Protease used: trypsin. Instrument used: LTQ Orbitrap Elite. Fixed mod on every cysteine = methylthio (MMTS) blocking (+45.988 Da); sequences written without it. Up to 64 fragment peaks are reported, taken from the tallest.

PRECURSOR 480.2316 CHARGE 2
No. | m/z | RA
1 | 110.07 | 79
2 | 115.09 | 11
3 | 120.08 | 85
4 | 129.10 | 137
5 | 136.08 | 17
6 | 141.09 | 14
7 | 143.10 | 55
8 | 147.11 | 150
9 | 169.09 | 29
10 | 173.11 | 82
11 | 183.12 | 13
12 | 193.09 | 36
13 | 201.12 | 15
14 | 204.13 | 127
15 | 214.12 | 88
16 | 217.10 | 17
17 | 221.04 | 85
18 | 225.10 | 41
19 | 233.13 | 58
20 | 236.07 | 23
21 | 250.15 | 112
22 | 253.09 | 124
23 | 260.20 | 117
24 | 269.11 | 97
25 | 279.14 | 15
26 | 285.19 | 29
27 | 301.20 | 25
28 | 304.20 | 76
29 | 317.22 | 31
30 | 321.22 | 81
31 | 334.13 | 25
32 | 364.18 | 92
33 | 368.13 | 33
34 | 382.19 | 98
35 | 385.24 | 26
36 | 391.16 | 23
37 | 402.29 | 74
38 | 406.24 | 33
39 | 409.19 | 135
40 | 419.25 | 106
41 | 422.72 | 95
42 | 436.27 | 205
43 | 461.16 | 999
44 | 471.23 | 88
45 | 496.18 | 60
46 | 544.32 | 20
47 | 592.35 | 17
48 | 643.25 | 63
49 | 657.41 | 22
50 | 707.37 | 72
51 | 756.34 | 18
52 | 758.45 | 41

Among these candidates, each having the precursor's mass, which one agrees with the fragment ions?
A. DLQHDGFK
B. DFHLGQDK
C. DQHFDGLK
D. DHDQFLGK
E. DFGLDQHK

D fits best.

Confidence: 99%
Fragment annotation: immonium H at 110.07 | immonium F at 120.08 | y(1)+ at 147.11 | y(2)+ at 204.13 | a(2)+ at 225.10 | b(2)+ at 253.09 | y(3)+ at 317.22 | int(DQF) at 391.16 | y(7)++ at 422.72 | precursor-H2O++ at 471.23 | b(4)+ at 496.18 | y(5)+ at 592.35 | b(5)+ at 643.25 | y(6)+ at 707.37 | b(6)+ at 756.34